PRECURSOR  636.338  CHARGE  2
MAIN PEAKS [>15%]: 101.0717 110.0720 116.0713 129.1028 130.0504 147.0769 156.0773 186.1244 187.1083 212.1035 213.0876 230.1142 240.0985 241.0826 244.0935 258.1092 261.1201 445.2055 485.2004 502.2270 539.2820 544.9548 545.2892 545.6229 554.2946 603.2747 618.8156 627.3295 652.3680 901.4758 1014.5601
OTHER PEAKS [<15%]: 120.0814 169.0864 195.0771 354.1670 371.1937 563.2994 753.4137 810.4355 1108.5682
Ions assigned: 147.08 (y1 +Q), 261.12 (y2 +N), 445.21 (y4 +PS), 502.23 (y5 +G), 603.27 (y6 +T), 901.48 (y9 +GKL), 1014.56 (y10 +L), 258.11 (b2 +QE), 371.19 (b3 +L), 563.30 (b11++), 130.05 (y1-NH3), 244.09 (y2-NH3), 485.20 (y5-NH3), 240.10 (b2-H2O), 241.08 (b2-NH3), 354.17 (b3-NH3), 539.28 (b5-NH3), 652.37 (b6-NH3), 753.41 (b7-NH3), 810.44 (b8-NH3), 1108.57 (b11-NH3), 554.29 (b11-H2O++), 101.07 (a1), 230.11 (a2), 627.33 (parent-H2O++), 186.12 (internal-GK)
Likeliest peptide: QELGKLTGPSNQ
Confidence: firm, 99%
Modifications: none | Calculated mass: 1270.6517 Da | Share of listed intensity explained: 63% | Bonds covered: 7 of 11 | Protein match: Secretogranin-2 (Scg2, Q03517) | Location: 205-216 | Organism: Mus musculus | Observed mass: 1270.661 Da | Order taken from the database: Q1-E2, G4-L6, P9-S10

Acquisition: Source species: Mus musculus. Experimental condition: material: brain; strain: C57BL/KS; genotype: Lepr db/+; health: lean control; time: age 15 weeks. The spectra come from peptides that were not subjected to protease digestion. Spectra were acquired by HCD fragmentation.